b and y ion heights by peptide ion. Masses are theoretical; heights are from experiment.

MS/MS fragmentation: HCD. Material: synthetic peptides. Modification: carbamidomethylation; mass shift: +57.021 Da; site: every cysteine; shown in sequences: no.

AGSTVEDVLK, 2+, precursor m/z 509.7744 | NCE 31
129.066 30 b2
147.113 41 y1
216.098 18 b3
260.197 22 y2
317.146 3 b4
351.705 10 y6++
359.265 15 y3
402.229 10 y7++
416.214 1 b5
445.745 4 y8++
474.292 17 y4
603.335 88 y5
702.403 100 y6
803.451 50 y7
890.483 31 y8
947.504 25 y9

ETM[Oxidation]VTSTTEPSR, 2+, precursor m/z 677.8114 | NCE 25
175.119 2 y1
231.098 4 b2
262.151 2 y2
359.204 60 y3
378.133 22 b3
477.201 12 b4
488.246 17 y4
489.249 4 y9++
562.766 18 y10++
578.249 7 b5
589.294 22 y5
613.290 5 y11++
665.281 1 b6
690.342 27 y6
766.329 1 b7
777.374 68 y7
878.421 100 y8
977.490 29 y9
996.419 1 b9
1124.525 5 y10

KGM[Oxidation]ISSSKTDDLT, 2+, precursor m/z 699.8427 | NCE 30
120.066 6 y1
186.124 3 b2
233.150 11 y2
333.159 9 b3
446.243 22 b4
468.745 7 b9++
526.258 74 b10++
533.275 8 b5
583.772 100 b11++
620.307 8 b6
640.314 85 b12++
692.346 6 y6
707.339 10 b7
835.434 16 b8
866.410 7 y8
936.482 4 b9
953.442 16 y9
1051.509 13 b10
1066.526 7 y10
1166.536 8 b11
1270.583 10 y12

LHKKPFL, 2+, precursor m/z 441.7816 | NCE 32
132.102 7 y1
251.150 47 b2
279.170 11 y2
302.700 2 b5++
376.223 54 y3
379.245 3 b3
385.240 100 y6++
504.318 16 y4
507.340 3 b4
632.413 28 y5
751.461 2 b6
769.472 7 y6

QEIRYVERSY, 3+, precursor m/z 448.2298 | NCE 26
182.081 3 y1
425.214 10 y3
486.749 69 y7++
543.291 62 y8++
554.257 100 y4
607.812 28 y9++
653.325 17 y5
816.389 10 y6

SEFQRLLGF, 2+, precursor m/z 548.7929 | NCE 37
166.086 63 y1
217.082 45 b2
223.108 45 y2
324.659 8 b5++
336.192 3 y3
364.150 2 b3
492.209 1 b4
605.377 24 y5
648.310 49 b5
733.436 58 y6
761.394 28 b6
874.478 19 b7
880.504 100 y7
931.500 12 b8
1009.547 3 y8

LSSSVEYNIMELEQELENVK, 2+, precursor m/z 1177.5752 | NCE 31
147.113 26 y1
201.123 25 b2
246.181 14 y2
360.224 27 y3
375.187 12 b4
474.256 14 b5
489.267 28 y4
602.351 36 y5
731.393 27 y6
766.362 13 b7
859.452 24 y7
880.405 12 b8
988.495 52 y8
993.489 22 b9
1101.579 48 y9
1230.621 45 y10
1361.662 100 y11
1474.746 21 y12
1588.789 52 y13
1751.852 29 y14
1880.895 30 y15

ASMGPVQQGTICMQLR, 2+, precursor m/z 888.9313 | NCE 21
175.119 11 y1
543.260 22 b6
671.318 22 b7
707.333 56 y5
715.866 56 y12++
744.377 100 y13++
799.377 33 b8
809.897 78 y14++
820.417 11 y6
978.486 67 y8
1070.530 11 b11
1106.545 44 y9
1234.603 44 y10

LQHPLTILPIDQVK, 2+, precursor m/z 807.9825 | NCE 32
147.113 11 y1
242.150 9 b2
246.181 8 y2
374.240 8 y3
379.209 100 b3
458.784 1 b8++
476.262 2 b4
489.267 10 y4
507.311 3 b9++
589.346 4 b5
602.351 1 y5
618.882 6 y11++
621.366 1 b11++
687.411 29 y12++
690.393 3 b6
699.404 58 y6
803.477 7 b7
812.488 18 y7
916.561 13 b8
925.572 7 y8
1026.619 14 y9
1126.698 1 b10
1139.703 10 y10
1236.756 62 y11
1241.725 3 b11
1369.784 2 b12
1373.815 3 y12